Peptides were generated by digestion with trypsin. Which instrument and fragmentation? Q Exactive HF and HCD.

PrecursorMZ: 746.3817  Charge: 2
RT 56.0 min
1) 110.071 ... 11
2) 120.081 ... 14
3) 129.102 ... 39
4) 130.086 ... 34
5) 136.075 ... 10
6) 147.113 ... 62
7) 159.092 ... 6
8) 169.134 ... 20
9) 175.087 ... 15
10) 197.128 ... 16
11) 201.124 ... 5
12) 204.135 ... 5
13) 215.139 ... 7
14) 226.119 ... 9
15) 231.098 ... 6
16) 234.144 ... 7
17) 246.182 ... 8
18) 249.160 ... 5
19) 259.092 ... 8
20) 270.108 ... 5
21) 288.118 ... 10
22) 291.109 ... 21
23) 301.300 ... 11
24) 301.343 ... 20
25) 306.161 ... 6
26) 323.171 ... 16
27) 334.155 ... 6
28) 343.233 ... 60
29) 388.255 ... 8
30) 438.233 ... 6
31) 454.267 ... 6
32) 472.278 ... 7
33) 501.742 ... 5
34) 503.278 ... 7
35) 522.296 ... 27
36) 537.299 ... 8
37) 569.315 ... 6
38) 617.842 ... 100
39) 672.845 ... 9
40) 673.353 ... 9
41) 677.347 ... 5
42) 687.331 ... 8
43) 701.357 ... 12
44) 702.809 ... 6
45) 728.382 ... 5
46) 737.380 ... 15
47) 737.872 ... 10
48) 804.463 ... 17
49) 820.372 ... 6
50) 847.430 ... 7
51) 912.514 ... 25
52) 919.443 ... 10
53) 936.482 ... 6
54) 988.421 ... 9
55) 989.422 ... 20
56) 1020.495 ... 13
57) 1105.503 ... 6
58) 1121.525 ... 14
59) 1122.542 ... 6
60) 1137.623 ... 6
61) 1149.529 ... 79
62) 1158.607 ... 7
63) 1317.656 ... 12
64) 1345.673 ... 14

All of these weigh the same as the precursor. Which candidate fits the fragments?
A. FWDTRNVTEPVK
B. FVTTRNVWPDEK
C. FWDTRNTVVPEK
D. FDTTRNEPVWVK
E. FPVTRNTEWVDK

A = FWDTRNVTEPVK. For the b and y ions, the match counts are 12 for A, 3 for B, 9 for C, 4 for D and 3 for E.

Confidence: 0.99
Peak assignments: 1149.529 -> b9 | 147.113 -> y1 | 343.233 -> y3 | 129.102 -> y1-H2O | 130.086 -> y1-NH3 | 522.296 -> y9++ | 169.134 -> int(PV-CO) | 197.128 -> int(PV) | 737.380 -> prec-H2O++ | 120.081 -> Imm-F | 1020.495 -> b8 | 737.872 -> prec-NH3++ | 919.443 -> b7 | 672.845 -> y11++ | 246.182 -> y2 | 1158.607 -> y10 | 472.278 -> y4 | 306.161 -> a2 | 159.092 -> Imm-W | 820.372 -> b6 | 231.098 -> int(TE) | 334.155 -> b2 | 454.267 -> y4-H2O | 201.124 -> int(VT) | 501.742 -> b8-H2O++